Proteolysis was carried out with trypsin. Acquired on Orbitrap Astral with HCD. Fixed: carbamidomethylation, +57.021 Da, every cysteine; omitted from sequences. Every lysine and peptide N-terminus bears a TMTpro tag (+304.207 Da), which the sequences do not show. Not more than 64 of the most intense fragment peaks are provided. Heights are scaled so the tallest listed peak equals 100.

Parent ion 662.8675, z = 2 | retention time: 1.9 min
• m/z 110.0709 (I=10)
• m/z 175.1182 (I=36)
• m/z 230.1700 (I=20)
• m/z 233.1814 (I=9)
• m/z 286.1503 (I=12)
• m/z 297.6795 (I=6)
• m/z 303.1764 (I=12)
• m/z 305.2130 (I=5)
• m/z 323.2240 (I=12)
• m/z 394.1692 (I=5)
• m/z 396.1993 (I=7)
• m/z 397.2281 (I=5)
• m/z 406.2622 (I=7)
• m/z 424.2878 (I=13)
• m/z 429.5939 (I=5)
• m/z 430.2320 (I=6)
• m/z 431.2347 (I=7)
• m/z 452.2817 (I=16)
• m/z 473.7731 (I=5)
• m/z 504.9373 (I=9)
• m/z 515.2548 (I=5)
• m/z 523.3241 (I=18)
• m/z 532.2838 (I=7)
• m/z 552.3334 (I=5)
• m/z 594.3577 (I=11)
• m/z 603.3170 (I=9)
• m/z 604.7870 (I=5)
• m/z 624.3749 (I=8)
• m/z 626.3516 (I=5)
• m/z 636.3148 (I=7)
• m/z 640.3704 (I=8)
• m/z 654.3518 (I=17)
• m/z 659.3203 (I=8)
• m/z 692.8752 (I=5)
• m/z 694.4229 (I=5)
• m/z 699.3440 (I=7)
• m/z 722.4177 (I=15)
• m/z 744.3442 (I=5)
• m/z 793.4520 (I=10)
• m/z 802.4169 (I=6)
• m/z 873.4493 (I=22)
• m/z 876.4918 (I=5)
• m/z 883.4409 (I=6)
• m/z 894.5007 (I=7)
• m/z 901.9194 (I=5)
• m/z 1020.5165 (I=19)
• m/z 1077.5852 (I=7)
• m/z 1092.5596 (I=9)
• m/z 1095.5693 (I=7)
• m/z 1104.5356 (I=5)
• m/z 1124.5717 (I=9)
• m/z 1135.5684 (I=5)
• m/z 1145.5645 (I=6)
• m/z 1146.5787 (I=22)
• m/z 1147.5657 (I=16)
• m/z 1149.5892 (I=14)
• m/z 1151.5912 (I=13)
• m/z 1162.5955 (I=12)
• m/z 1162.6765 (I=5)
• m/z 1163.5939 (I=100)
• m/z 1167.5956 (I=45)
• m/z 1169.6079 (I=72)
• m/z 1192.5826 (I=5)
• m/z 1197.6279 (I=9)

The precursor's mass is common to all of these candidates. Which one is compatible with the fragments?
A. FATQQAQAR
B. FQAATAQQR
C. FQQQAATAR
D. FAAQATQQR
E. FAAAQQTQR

The answer is D. The counts of b and y ions that match are 6 for A, 8 for B, 3 for C, 13 for D and 9 for E.

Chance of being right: 99%
Peaks accounted for:
- y1 +R, 175.12
- y2 +Q, 303.18
- y3 +Q, 431.23
- y4 +T, 532.28
- y5 +A, 603.32
- y7 +AQ, 802.42
- y8 +A, 873.45
- b1 +F, 452.28
- b2 +A, 523.32
- b3 +A, 594.36
- b4 +Q, 722.42
- b5 +A, 793.45
- b6 +T, 894.50
- y2-NH3, 286.15
- y4-NH3, 515.25
- b6-H2O, 876.49
- a1, 424.29
- a4, 694.42
- precursor-NH3^2+, 654.35
- tag ion, 305.21